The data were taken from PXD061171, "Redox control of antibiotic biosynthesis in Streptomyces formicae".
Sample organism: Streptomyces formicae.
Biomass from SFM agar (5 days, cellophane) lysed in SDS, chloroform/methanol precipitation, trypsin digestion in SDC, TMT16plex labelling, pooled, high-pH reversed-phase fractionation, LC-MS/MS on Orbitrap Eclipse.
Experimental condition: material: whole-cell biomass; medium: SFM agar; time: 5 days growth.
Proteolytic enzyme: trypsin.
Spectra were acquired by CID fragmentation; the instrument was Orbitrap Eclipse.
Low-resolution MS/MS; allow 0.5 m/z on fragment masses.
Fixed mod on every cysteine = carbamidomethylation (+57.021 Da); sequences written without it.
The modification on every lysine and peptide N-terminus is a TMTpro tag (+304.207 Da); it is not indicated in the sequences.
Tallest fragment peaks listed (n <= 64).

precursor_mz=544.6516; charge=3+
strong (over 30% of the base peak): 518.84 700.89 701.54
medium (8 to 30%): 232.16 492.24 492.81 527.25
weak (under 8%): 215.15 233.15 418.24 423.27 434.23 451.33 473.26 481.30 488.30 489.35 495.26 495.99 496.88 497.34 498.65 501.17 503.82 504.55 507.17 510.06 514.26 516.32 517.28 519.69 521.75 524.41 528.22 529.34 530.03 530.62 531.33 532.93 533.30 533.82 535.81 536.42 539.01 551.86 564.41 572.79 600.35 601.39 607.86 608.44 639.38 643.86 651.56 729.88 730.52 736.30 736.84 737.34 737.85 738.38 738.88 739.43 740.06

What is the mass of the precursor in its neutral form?
Computed: 1630.933 Da. Method: (m/z − 1.00728) × 3.

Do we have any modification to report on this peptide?
No, none.

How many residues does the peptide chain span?
Residues: 12.

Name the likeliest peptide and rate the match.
{"EREVLGLIADGR": "99%"}

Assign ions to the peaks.
y2 at 232.16; y5 at 531.33; b10++ at 700.89

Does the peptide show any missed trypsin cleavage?
1; cleavage was missed after R2.

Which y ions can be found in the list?
y2 and y5.

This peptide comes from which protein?
Putative two-component system response regulator (KY5_1705c, A0A291Q5G2), residues 163 to 174 (shared; other genes: 1).